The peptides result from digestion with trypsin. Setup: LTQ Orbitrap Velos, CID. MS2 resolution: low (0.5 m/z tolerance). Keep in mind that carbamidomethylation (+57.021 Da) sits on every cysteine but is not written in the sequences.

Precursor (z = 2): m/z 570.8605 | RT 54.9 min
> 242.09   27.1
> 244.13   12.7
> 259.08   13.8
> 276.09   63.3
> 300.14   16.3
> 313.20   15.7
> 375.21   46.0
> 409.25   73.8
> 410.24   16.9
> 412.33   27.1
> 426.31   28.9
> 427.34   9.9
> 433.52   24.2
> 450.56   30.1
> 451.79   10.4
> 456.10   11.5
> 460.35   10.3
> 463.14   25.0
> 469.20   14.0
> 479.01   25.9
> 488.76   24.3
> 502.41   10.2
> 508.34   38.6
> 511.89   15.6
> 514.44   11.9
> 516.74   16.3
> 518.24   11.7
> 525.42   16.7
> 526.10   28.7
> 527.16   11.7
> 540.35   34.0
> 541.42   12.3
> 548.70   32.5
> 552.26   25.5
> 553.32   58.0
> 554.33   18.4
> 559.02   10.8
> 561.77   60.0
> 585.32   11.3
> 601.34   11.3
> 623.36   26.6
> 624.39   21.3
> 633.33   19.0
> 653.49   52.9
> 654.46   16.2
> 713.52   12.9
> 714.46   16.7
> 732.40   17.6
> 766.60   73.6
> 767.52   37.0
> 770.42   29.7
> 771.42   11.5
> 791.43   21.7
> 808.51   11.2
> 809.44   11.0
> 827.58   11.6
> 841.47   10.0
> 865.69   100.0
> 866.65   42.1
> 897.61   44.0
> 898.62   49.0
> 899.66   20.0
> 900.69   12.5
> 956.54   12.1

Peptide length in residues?
It contains 10 residues.

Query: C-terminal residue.
K = lysine.

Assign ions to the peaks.
244.13 y2; 259.08 b2-NH3; 276.09 b2; 375.21 b3; 412.33 y4; 433.52 y8²⁺; 460.35 a4; 540.35 y5; 541.42 y5 M+1; 561.77 p-H2O²⁺; 601.34 b5; 653.49 y6; 654.46 y6 M+1; 766.60 y7; 767.52 y7 M+1; 808.51 b7-H2O; 865.69 y8; 866.65 y8 M+1; 897.61 b8

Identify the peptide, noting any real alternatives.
{"FQVILKPAPK": 0.99}

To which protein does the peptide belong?
Glycine--tRNA ligase alpha subunit (glyQ, Q1D7S0), residues 77 to 86.